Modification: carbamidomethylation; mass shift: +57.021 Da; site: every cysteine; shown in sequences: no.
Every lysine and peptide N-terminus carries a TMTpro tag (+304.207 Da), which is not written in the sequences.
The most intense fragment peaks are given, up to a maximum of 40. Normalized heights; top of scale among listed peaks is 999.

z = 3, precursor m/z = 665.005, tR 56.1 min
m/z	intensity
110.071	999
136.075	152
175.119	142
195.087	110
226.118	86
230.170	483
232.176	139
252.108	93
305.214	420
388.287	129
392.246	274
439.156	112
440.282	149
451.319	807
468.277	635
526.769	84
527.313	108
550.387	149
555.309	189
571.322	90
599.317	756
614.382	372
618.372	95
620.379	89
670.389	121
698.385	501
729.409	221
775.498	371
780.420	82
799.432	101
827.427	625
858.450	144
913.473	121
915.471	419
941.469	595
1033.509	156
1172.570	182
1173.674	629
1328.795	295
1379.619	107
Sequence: YMVENHGEDYK (prob. 99%)
Modifications: only the fixed ones
Calculated monoisotopic mass: 1991.9908 Da
Bond coverage: 10 of 10
Taxon: Mus musculus
Order not shown by the fragments: none
Marked peaks: [(110.071, "immonium H"), (136.075, "immonium Y"), (195.087, "int. HG"), (252.108, "int. NH"), (305.214, "cleaved tag"), (439.156, "int. HGED"), (440.282, "a1"), (451.319, "y1"), (468.277, "b1"), (526.769, "y6^2"), (571.322, "a2"), (599.317, "b2"), (614.382, "y2"), (670.389, "a3"), (698.385, "b3"), (729.409, "y3"), (799.432, "a4"), (827.427, "b4"), (858.450, "y4"), (913.473, "a5"), (915.471, "y5"), (941.469, "b5"), (1379.619, "b9")]

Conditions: Sample source (organism): Mus musculus. Cleavage enzyme: trypsin. The measurements were made on Orbitrap Fusion Lumos.